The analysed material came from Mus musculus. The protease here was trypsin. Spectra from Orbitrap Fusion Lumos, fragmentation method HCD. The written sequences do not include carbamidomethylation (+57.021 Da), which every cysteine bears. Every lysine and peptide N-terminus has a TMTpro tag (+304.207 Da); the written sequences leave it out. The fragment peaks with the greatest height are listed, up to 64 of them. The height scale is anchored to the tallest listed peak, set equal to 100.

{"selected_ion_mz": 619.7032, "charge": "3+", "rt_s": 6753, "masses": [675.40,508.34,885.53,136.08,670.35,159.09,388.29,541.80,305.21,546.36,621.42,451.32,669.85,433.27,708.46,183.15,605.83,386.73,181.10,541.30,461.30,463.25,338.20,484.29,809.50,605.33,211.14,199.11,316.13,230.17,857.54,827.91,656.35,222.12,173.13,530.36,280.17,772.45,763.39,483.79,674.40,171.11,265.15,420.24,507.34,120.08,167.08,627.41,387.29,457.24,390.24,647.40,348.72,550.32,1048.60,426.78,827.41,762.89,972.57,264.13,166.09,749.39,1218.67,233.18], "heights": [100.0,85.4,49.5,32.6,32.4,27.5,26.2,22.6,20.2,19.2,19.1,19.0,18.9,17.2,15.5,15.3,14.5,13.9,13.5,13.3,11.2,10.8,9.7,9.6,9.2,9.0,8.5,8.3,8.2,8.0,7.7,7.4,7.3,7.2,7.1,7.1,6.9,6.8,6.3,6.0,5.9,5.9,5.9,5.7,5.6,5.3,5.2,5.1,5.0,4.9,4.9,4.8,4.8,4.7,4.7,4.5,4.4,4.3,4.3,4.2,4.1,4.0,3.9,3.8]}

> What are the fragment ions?
451.32: y(1)
508.34: y(2)
621.42: y(3)
708.46: y(4)
809.50: y(5)
972.57: y(6)
433.27: b(1)
546.36: b(2)
675.40: b(3)
772.45: b(4)
885.53: b(5)
1048.60: b(6)
1218.67: b(8)-H2O
647.40: a(3)
857.54: a(5)
171.11: internal-LG
183.15: internal-PI-CO
211.14: internal-PI
136.08: imm. Y
305.21: intact tag

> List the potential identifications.
  QLEPIYTSLGK, 0.99